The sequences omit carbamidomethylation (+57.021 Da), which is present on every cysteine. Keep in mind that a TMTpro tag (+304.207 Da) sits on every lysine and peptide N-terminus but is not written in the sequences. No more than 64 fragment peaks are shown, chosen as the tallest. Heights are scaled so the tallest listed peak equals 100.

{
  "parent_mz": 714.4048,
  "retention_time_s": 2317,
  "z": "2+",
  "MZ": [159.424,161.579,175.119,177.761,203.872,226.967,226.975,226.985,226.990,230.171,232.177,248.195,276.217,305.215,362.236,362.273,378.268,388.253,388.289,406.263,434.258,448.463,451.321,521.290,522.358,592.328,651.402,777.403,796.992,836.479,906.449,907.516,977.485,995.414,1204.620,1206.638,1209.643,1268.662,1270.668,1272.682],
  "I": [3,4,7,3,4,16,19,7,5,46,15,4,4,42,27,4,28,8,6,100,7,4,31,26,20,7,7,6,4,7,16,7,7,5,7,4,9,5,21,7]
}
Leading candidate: TDAGQEAK
P(correct): 0.99
Alternative assignments: none close
Elemental formula: C48[13C]14H104N12[15N]4O21
Calculated mass: 1426.7913 Da
Error: +2.6 ppm
Explained intensity: 54%
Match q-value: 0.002
From protein: Complement C3 (C3, P01026)
Order not fixed by the main ion series: G4-Q5
Interpreted peaks:
406.26 → b1
305.22 → cleaved tag
451.32 → y1
378.27 → a1
521.29 → b2
522.36 → y2
906.45 → b6
651.40 → y3
907.52 → y6
592.33 → b3
836.48 → y5
977.49 → b7
777.40 → b5

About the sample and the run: The biological source of the sample is Rattus norvegicus. Sample details: material: whole brain. Proteins were digested with trypsin. Peptides were fragmented with HCD and the spectra were recorded on Orbitrap Fusion.